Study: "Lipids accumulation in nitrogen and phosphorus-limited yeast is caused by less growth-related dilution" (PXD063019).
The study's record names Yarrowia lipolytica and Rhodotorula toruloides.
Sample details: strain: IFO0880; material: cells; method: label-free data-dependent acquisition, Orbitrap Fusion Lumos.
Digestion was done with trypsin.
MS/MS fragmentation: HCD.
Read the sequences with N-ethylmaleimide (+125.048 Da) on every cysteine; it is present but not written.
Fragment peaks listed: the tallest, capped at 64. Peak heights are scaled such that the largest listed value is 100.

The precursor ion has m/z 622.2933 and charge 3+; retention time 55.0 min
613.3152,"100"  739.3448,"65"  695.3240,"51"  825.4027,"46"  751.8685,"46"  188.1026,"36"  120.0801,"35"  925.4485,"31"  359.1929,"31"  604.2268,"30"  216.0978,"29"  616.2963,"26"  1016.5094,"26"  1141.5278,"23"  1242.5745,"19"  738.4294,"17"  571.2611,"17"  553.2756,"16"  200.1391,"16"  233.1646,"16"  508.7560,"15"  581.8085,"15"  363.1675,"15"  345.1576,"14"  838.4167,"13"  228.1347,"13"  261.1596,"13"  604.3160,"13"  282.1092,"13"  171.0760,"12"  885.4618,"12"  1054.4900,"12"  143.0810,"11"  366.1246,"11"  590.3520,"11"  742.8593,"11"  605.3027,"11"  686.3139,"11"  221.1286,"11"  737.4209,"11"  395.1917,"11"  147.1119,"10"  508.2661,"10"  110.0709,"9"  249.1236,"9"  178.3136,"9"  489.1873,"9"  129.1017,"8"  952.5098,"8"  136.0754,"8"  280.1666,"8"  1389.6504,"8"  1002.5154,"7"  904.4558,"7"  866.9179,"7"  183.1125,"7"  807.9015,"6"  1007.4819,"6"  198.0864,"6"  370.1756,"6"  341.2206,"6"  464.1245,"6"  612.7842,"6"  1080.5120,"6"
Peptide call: NTFLFTSESVGEGHPDK (secure)
Formula: C82H121N21O29; Calculated mass: 1863.8639 Da; Mass error: -3.1 ppm; Backbone bonds with an ion: 12 of 16; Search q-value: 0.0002
Identified fragments:
110.0709,imm(H)
120.0801,imm(F)
129.1017,y1-18
147.1119,y1
188.1026,a2
198.0864,b2-18
216.0978,b2
221.1286,internal TF-28
249.1236,internal TF
345.1576,b3-18
359.1929,y3
363.1675,b3
370.1756,y7^2
553.2756,y5
571.2611,y11^2
605.3027,b5-18
612.7842,y12-18^2
616.2963,precursor-18^3
686.3139,y13-18^2
695.3240,y13^2
739.3448,y7
742.8593,y14-18^2
751.8685,y14^2
825.4027,y15^2
838.4167,y8
866.9179,y16-18^2
925.4485,y9
1054.4900,y10
1141.5278,y11
1242.5745,y12
1389.6504,y13